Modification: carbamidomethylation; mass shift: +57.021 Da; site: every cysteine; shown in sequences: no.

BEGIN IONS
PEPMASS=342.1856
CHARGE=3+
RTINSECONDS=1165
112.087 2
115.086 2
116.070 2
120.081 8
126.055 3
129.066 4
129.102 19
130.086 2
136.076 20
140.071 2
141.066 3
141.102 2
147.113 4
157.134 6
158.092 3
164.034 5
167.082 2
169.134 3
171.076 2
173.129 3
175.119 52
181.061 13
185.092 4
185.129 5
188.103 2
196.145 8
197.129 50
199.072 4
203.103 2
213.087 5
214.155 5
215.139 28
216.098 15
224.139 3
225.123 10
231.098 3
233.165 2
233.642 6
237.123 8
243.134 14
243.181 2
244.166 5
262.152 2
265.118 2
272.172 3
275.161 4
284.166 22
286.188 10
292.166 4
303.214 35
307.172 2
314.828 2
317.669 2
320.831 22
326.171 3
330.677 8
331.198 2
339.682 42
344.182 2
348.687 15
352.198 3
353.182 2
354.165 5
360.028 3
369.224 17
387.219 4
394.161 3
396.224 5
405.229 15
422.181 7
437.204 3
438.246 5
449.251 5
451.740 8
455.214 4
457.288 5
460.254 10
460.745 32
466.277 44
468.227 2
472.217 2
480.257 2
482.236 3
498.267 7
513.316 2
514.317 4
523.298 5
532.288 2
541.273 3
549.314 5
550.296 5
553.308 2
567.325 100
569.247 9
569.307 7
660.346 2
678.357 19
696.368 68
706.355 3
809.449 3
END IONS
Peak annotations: 175.119 y1 +R | 303.214 y2 +K | 466.277 y3 +Y | 233.642 y3++ | 567.325 y4 +T | 284.166 y4++ | 696.368 y5 +E | 348.687 y5++ | 809.449 y6 +L | 405.229 y6++ | 216.098 b2 +SQ | 158.092 y1-NH3 | 286.188 y2-NH3 | 449.251 y3-NH3 | 549.314 y4-H2O | 550.296 y4-NH3 | 275.161 y4-H2O++ | 678.357 y5-H2O | 339.682 y5-H2O++ | 396.224 y6-H2O++ | 460.254 y7-H2O++ | 460.745 y7-NH3++ | 199.072 b2-NH3 | 188.103 a2 | 203.103 int. ET-CO | 213.087 int. ET-H2O | 215.139 int. LE-CO | 225.123 int. LE-H2O | 231.098 int. ET | 237.123 int. TY-CO | 243.134 int. LE | 265.118 int. TY | 292.166 int. YK | 326.171 int. LET-H2O | 344.182 int. LET | 394.161 int. ETY | 112.087 R-NH3 immonium | 136.076 Y immonium
Assignment: SQLETYKR
Match confidence: 99%
Modifications: none
Calculated mass: 1023.5349 Da
Precursor mass error: +0.1 ppm
Organism: Homo sapiens
Measured neutral mass: 1023.535 Da
Order taken from the database: S1-Q2

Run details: The origin of the sample is Homo sapiens. Recorded for this sample: clinical group: histologically normal; time: adult; material: testis; extract: basic reversed-phase peptide fractionation; method: basic reversed-phase fractionation, LTQ Orbitrap Elite; fraction: 17. The enzyme used for digestion was trypsin. The experiment used HCD for fragmentation.